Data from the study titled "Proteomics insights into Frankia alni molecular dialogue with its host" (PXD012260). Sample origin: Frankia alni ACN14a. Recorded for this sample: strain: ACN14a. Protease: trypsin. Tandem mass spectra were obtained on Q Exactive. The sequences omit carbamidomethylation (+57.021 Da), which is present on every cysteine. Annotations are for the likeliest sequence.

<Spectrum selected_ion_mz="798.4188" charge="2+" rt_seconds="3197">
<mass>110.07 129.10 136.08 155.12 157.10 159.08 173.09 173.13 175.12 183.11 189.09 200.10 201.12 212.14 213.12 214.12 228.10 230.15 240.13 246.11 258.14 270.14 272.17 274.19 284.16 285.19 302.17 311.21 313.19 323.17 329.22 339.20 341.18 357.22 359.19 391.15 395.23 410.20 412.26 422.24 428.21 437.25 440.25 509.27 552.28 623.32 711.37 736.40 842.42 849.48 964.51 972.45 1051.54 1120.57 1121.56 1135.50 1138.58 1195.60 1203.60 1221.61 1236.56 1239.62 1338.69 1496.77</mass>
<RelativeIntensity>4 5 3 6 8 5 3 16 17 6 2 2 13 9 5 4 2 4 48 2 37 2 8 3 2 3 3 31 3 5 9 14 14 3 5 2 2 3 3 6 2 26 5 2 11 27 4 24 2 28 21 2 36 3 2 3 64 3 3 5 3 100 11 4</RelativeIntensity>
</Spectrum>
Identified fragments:
| m/z | ion |
|---|---|
| 1239.62 | y11 |
| 1138.58 | y10 |
| 240.13 | b3-18 |
| 258.14 | b3 |
| 1051.54 | y9 |
| 849.48 | y7 |
| 623.32 | y5 |
| 437.25 | y3 |
| 736.40 | y6 |
| 964.51 | y8 |
| 175.12 | y1 |
| 173.13 | int(TV-28) |
| 339.20 | b4-18 |
| 201.12 | int(TV) |
| 552.28 | y4 |
| 1338.69 | y12 |
| 329.22 | a4 |
| 157.10 | b2 |
| 183.11 | int(TV-18) |
| 359.19 | int(GTVT) |
| 1221.61 | y11-18 |
| 440.25 | b5-18 |
| 129.10 | a2 |
| 159.08 | int(GT) |
| 711.37 | y13-18^2 |
| 230.15 | a3 |
| 1496.77 | y14 |
| 274.19 | y2 |
| 357.22 | b4 |
| 1120.57 | y10-18 |
| 136.08 | imm. Y |
| 302.17 | int(TVT) |
| 284.16 | int(TVT-18) |
| 391.15 | int(TSSD) |
| 189.09 | int(TS) |
| 842.42 | b9-18 |
Possible identities:
1. VGTVTSSDLLADYVR: 99%
PTMs: none
Molecular formula: C69H114N18O25
Monoisotopic mass: 1594.8203 Da
Precursor mass error: +1.8 ppm
Bonds covered: 14 of 14
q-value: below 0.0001
Species: Frankia alni
Precursor neutral mass: 1594.823 Da
Residues the ladder does not order: none